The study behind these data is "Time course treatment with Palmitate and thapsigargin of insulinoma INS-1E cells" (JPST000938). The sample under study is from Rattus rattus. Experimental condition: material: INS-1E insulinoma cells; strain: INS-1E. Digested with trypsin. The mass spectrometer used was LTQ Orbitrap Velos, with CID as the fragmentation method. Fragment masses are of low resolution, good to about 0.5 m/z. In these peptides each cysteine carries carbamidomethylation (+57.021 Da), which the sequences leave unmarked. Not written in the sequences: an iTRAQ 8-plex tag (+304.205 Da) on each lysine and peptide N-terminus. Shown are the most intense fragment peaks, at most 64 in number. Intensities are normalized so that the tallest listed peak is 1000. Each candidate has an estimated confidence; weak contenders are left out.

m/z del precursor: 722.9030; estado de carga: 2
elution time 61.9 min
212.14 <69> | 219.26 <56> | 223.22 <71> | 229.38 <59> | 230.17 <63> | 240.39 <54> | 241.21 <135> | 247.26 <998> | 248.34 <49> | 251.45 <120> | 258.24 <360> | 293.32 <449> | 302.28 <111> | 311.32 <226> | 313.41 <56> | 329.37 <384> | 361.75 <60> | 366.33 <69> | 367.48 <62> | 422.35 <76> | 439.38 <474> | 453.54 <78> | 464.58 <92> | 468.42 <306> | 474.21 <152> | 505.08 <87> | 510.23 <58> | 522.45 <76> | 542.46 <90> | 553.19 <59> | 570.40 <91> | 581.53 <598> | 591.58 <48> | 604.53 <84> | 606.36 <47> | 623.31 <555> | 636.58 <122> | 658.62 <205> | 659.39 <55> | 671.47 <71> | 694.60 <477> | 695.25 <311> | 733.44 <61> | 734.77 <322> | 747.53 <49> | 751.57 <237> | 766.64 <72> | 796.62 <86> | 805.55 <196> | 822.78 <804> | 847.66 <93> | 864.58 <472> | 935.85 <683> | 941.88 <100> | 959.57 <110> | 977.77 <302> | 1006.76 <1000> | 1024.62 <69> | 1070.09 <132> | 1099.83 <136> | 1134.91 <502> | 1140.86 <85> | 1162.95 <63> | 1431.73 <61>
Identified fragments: y2 = 311.32, y3 = 439.38, y5 = 623.31, y6 = 751.57, y7 = 864.58, y8 = 977.77, b1 = 468.42, b2 = 581.53, b3 = 694.60, b4 = 822.78, b5 = 935.85, b6 = 1006.76, b7 = 1134.91, y2-H2O = 293.32, y3-NH3 = 422.35, y5-NH3 = 606.36, y6-H2O = 733.44, y7-NH3 = 847.66
Top hit: YILQLAQEY
ID confidence: 0.99
Modified residues: only the fixed ones
Matched intensity: 55%
Residues the ladder does not order: E8-Y9